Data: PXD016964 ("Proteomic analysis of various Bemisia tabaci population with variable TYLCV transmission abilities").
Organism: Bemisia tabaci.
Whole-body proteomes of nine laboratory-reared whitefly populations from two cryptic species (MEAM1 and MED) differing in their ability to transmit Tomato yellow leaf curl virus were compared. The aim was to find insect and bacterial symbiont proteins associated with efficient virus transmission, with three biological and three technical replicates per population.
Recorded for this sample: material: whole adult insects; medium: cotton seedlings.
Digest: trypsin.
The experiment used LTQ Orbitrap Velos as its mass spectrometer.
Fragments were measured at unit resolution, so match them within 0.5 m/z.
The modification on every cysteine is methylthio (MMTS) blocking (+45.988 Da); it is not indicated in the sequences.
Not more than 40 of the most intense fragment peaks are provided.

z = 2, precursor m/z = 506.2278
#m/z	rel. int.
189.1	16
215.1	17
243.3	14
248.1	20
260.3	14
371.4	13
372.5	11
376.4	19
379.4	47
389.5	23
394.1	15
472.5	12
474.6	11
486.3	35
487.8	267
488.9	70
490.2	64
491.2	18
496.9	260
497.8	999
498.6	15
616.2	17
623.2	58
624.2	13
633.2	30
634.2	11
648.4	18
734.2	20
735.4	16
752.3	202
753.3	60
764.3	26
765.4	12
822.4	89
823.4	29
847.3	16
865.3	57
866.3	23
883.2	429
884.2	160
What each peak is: 248.1 [y2]; 486.3 [b4-H2O]; 490.2 [y4-H2O]; 496.9 [prec-H2O(2+)]; 623.2 [y5]; 624.2 [y5+i]; 633.2 [b5]; 634.2 [b5+i]; 752.3 [y6]; 753.3 [y6+i]; 764.3 [b6]; 765.4 [b6+i]; 883.2 [y7]; 884.2 [y7+i]
Peptide: KMEDEMTK
Confidence: very high
Close rivals: none close
Modifications: none
Theoretical neutral mass: 1010.4413 Da
Mass error: -0.2 ppm
Share of listed intensity explained: 43%
Bond coverage: 5 of 7
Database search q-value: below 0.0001
Species: Bemisia tabaci
Observed mass: 1010.441 Da
Residues whose order the peaks leave open: D4-E5, T7-K8